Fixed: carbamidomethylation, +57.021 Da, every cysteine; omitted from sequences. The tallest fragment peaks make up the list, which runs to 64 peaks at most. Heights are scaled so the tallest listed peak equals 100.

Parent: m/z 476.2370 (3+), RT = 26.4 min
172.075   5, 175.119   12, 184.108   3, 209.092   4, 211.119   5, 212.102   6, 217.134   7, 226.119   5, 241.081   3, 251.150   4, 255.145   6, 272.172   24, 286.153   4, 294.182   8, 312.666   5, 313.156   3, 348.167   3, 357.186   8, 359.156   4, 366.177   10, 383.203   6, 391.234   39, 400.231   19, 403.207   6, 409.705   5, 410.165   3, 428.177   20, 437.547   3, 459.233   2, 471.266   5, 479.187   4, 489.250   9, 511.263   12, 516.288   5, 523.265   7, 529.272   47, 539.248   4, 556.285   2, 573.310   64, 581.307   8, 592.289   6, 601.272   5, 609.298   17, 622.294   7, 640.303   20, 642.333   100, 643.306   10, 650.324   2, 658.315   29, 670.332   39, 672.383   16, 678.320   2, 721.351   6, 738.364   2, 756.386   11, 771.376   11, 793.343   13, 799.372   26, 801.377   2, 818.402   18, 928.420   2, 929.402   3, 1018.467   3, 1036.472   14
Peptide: DKDIHPNTDPFK
ID confidence: 0.99
Molecular formula: C63H95N17O21
Precursor mass error: +0.2 ppm
Explained intensity: 18%
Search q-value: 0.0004
Order not fixed by the main ion series: D1-K2, I4-H5, N7-D9, F11-K12
Assigned peaks: 294.182 (y2), 391.234 (y3), 721.351 (y6), 818.402 (y7), 409.705 (y7(2+)), 592.289 (y10(2+)), 359.156 (b3), 609.298 (b5), 1036.472 (b9), 801.377 (y7-NH3), 226.119 (b2-H2O), 1018.467 (b9-H2O), 581.307 (a5)
Likely also present: AKEGEQLVGLNNR, charge 3, m/z 476.59; its peaks: 175.119 (y1), 403.207 (y3), 516.288 (y4), 573.310 (y5), 643.306 (b6), 756.386 (b7)

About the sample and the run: Sample origin: Carassius carassius. Sample details: material: brain; extract: phosphopeptides (TiO2 enrichment). The proteins underwent trypsin digestion. Data were collected on Q Exactive.